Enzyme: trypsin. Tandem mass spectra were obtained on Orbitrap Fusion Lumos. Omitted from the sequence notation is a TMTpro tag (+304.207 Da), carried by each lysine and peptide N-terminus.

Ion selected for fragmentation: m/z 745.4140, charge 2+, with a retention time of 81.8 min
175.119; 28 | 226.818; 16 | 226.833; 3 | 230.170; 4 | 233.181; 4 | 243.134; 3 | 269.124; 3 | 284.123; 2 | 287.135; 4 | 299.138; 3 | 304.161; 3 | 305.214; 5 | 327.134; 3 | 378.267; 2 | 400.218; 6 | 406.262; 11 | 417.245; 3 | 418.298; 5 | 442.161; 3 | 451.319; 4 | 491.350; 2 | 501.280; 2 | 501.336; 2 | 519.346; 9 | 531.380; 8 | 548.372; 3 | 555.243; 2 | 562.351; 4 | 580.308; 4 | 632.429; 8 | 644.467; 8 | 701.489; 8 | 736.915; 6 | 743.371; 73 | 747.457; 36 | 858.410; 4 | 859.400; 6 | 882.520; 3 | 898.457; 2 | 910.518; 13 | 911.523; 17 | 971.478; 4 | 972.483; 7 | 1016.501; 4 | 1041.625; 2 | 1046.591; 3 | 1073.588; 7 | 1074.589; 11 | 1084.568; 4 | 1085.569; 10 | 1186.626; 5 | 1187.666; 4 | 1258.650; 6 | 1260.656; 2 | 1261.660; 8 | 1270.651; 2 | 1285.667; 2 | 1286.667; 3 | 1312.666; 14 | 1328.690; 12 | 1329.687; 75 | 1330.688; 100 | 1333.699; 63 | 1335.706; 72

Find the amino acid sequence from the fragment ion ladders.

The precursor is at m/z 745.4140, its charge is 2+, and its neutral mass is 1488.813 Da.

The y-ion series, read from the C-terminus, with a start of 19.018 (water plus a proton):
y1 175.119: +156.101 = R
y2 304.161: +129.042 = E
y3 417.245: +113.084 = L/I
y4 580.308: +163.063 = Y
y5 743.371: +163.063 = Y
y7 971.478: +228.107 = a mass that would fit D + L/I, or E + V, or M + P
y8 1084.568: +113.090 = L/I
Interval from the last y ion to the full peptide (MH+): 405.25 = T with the terminal +304.21

b ions in order from the N-terminus, measured from a proton (1.007):
b1 406.262: +405.255 = T with the terminal +304.21
b2 519.346: +113.084 = L/I
b3 632.429: +113.083 = L/I
b4 747.457: +115.028 = D
b5 910.518: +163.061 = Y
b6 1073.588: +163.070 = Y
Step from the final b ion to the whole peptide (MH+ - H2O): 398.22 = an unassigned stretch

So the match is TLIDYYLER, and its mass works out to 1488.815 Da. Caveat: nothing in these steps tells L from I.

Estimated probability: 0.99
Peak annotations: 175.119 is y1, 304.161 is y2, 417.245 is y3, 580.308 is y4, 743.371 is y5, 971.478 is y7, 1084.568 is y8, 406.262 is b1, 519.346 is b2, 632.429 is b3, 747.457 is b4, 910.518 is b5, 1073.588 is b6, 287.135 is y2-NH3, 400.218 is y3-NH3, 501.336 is b2-H2O, 378.267 is a1, 491.350 is a2, 882.520 is a5, 442.161 is internal-DYY, 555.243 is internal-IDYY, 305.214 is tag ion